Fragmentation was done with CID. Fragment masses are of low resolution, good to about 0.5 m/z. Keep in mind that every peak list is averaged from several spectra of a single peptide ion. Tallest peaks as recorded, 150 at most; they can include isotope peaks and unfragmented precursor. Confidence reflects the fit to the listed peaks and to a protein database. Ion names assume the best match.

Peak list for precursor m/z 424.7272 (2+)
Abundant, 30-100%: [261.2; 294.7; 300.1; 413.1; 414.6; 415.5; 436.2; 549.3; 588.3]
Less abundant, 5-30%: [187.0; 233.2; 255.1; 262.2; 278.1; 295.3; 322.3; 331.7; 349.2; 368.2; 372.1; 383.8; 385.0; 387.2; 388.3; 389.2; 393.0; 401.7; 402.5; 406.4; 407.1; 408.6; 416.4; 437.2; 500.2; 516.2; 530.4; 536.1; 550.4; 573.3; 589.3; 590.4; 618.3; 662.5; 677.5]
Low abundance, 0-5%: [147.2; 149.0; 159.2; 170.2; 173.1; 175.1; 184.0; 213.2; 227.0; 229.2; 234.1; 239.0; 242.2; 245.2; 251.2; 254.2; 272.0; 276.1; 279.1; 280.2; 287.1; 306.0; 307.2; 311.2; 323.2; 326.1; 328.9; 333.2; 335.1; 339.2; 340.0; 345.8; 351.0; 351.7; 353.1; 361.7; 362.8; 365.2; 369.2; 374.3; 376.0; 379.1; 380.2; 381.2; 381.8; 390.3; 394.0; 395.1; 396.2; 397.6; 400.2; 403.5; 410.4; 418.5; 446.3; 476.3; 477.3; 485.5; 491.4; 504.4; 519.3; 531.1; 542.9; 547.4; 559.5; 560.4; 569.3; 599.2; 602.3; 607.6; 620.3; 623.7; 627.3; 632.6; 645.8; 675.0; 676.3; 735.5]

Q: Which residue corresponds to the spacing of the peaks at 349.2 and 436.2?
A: The gap amounts to 87.0; the matching residue is serine (S) at residue mass 87.0.

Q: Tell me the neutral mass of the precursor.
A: Neutral mass: 847.440 Da; formula: (m/z − 1.00728) × 2.

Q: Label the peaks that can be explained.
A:
  175.1 y1 +R
  349.2 y3 +SS
  436.2 y4 +S
  549.3 y5 +I
  662.5 y6 +L
  331.7 y6²⁺
  187.0 b2 +DA
  300.1 b3 +L
  413.1 b4 +I
  500.2 b5 +S
  569.3 b6-H2O
  415.5 prec-H2O²⁺
  437.2 y4 isotope
  550.4 y5 isotope

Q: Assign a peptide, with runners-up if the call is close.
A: DALISSSR - 99%

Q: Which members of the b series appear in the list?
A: b2, b3, b4 and b5.

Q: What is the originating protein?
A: Alpha-1,3/1,6-mannosyltransferase alg2 (alg2, Q96WW6), residues 320 to 327.

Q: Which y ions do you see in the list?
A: y1, y3, y4, y5 and y6.